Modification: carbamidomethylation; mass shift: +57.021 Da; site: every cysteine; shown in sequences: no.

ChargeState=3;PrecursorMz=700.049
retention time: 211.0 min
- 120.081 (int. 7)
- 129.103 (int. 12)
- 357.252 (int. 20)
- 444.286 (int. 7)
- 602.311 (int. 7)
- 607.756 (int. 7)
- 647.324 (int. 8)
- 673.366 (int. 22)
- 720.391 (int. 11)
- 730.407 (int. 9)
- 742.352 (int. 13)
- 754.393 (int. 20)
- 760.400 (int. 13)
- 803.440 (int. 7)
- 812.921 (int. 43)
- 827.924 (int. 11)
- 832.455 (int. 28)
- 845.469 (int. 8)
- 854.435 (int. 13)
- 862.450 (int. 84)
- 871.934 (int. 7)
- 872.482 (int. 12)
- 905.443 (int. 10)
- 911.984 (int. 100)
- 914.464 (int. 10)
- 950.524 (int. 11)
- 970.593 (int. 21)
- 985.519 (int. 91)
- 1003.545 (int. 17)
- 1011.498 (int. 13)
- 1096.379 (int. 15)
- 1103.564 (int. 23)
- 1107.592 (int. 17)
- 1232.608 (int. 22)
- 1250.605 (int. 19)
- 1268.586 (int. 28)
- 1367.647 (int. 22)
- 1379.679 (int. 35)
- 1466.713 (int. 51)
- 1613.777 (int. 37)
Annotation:
- 357.25: y3 +PLK
- 444.29: y4 +S
- 720.39: y6 +EF
- 812.92: y13^2+
- 862.45: y14^2+ +V
- 911.98: y15^2+ +V
- 985.52: y16^2+ +F
- 754.39: b12^2+
- 827.92: b13^2+ +F
- 129.10: y1-H2O
- 120.08: imm. F
Candidate sequences:
#1 KFVVYEVLREDEFSPLK	99%
Molecular formula: C99H152N22O28; Monoisotopic mass: 2097.1146 Da; Bonds covered: 8 of 16; Protein: UDP-N-acetylhexosamine pyrophosphorylase (UAP1, Q16222); Residues: 391-407; Protein's organism: Homo sapiens; Observed mass: 2097.125 Da; Residues the ladder does not order: Y5-D11, P15-K17

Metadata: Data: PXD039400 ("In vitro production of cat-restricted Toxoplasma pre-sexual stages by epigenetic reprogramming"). Species listed for the study: Homo sapiens and Toxoplasma gondii RH. The sample: strain: RH AP2XII-1 mAID / AP2XI-2 mAID; material: infected human foreskin fibroblast cells; genotype: AP2XII-1 and AP2XI-2 conditional double knockdown (auxin-inducible degron); treatment: indole-3-acetic acid (AP2 depletion); time: 48 h; medium: DMEM with 10% fetal bovine serum. The protease used was trypsin. Source instrument: Q Exactive HF.